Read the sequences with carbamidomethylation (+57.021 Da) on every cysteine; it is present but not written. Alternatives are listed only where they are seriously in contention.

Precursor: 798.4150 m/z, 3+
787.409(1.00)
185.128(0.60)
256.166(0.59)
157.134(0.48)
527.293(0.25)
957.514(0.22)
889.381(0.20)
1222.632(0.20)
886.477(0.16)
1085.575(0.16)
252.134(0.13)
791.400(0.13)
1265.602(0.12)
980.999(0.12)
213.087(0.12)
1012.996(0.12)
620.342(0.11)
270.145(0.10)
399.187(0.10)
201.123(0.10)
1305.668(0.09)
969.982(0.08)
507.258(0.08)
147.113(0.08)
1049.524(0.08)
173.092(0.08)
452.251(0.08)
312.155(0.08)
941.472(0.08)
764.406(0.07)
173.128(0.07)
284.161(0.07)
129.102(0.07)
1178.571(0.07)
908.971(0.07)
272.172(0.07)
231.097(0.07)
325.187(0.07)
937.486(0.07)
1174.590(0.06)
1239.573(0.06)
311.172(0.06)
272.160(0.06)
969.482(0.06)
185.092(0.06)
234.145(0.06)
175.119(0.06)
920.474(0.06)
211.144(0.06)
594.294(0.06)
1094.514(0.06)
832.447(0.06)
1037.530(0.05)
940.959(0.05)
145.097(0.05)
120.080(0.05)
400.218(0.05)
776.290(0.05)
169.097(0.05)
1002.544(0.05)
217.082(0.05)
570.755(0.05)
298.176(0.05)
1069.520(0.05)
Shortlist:
* ALALSGPSVDLM(ox)HQAVPYPSAPR | almost certain
PTMs: oxidation on M12 | Calculated monoisotopic mass: 2392.2209 Da | Bond coverage: 12 of 22 | Source protein: Cone-rod homeobox protein (CRX, O43186) | Protein's organism: Homo sapiens | Residues whose order the peaks leave open: A1-L2, G6-M12, P17-Y18, P19-A21
Fragment ions: 175.119 [y1], 272.172 [y2], 527.293 [y5], 787.409 [y7], 886.477 [y8], 957.514 [y9], 1085.575 [y10], 1222.632 [y11], 969.482 [y18(2+)], 1012.996 [y19(2+)], 185.128 [b2], 256.166 [b3], 1305.668 [y12-CH4SO], 937.486 [y18-CH4SO(2+)], 980.999 [y19-CH4SO(2+)], 157.134 [a2], 169.097 [AP internal], 173.128 [LS-CO internal], 185.092 [PS internal], 201.123 [LS internal], 272.160 [ALS internal], 284.161 [PSV internal], 399.187 [PSVD internal], 969.982 [y18(2+) isotope]

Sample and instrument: Organism of origin: Homo sapiens. Conditions of this sample: clinical group: histologically normal; time: adult; material: retina; extract: basic reversed-phase peptide fractionation; method: basic reversed-phase fractionation, LTQ Orbitrap Elite; fraction: 24. Fragment ions were generated by HCD.